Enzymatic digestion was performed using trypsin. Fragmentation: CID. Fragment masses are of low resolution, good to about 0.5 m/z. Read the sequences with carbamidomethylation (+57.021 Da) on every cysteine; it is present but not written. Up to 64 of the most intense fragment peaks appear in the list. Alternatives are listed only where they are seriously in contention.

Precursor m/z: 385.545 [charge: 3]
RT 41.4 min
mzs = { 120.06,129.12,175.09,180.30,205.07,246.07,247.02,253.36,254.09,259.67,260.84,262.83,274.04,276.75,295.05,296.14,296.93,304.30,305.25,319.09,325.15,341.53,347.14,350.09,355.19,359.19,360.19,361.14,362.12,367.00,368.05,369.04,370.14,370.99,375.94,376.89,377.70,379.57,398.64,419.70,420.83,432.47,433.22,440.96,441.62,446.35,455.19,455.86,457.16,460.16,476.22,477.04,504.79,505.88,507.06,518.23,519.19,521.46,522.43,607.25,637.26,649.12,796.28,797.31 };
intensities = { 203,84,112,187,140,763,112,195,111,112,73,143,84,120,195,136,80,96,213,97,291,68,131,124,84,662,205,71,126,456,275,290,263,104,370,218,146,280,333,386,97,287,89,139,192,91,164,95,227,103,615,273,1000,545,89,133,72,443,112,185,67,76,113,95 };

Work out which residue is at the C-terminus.
Arginine, R.

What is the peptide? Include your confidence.
IKYEDFIAR
Est. probability: 99%

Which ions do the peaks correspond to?
175.09 is y1; 246.07 is y2; 359.19 is y3; 180.30 is y3++; 375.94 is y6++; 457.16 is y7++; 521.46 is y8++; 649.12 is b5; 325.15 is b5++; 796.28 is b6; 398.64 is b6++; 455.19 is b7++; 120.06 is imm(F); 360.19 is y3 iso1

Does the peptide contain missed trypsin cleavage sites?
Total missed: 1 (after K2).